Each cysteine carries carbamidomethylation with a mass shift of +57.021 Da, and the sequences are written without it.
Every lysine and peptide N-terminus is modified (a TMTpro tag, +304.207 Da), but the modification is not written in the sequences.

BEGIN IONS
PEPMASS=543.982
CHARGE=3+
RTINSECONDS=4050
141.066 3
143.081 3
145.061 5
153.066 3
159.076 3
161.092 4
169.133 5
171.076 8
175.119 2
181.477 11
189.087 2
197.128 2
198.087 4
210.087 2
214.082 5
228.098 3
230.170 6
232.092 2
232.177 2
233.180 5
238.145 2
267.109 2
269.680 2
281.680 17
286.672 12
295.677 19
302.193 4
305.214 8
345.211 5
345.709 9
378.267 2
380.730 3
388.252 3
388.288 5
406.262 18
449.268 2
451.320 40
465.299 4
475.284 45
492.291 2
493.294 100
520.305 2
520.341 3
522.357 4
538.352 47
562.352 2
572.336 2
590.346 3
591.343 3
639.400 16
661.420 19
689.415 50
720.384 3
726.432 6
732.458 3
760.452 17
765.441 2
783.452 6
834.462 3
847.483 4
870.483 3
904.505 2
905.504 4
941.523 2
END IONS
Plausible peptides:
* TSPVASGSTSK - 99%
Mods: only the fixed ones | Molecular formula: C57[13C]14H122N14[15N]4O24 | Bonds covered: 10 of 10 | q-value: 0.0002 | From protein: Centrosomal protein of 170 kDa (Cep170, Q6A065) | Location: 1068-1078 | Species: Mus musculus | Order not fixed by the main ion series: none
Fragment matches:
y(1) 451.320
y(2) 538.352
y(2) 2+ 269.680
y(3) 639.400
y(4) 726.432
y(5) 783.452
y(6) 870.483
y(7) 941.523
b(1) 406.262
b(2) 493.294
b(3) 590.346
b(4) 689.415
b(5) 760.452
b(6) 847.483
b(7) 904.505
y(2)-H2O 520.341
y(5)-H2O 765.441
b(2)-H2O 475.284
b(3)-H2O 572.336
a(1) 378.267
a(2) 465.299
a(3) 562.352
a(4) 661.420
a(5) 732.458
internal AS-H2O 141.066
internal SG 145.061
internal AS 159.076
internal ST-CO 161.092
internal PV-CO 169.133
internal ST-H2O 171.076
internal ST 189.087
internal PV 197.128
internal SGS-H2O 214.082
internal SGS 232.092
intact tag 305.214

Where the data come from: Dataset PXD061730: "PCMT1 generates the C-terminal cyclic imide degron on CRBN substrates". The study's record names Homo sapiens and Mus musculus. Conditions of this sample: run type: fraction series; material: hippocampus; tmt channels: wild type and Crbn knockout mice (4 each); fraction: 10. Digested with trypsin. The fragmentation method was HCD, and the measurements were made on Orbitrap Eclipse.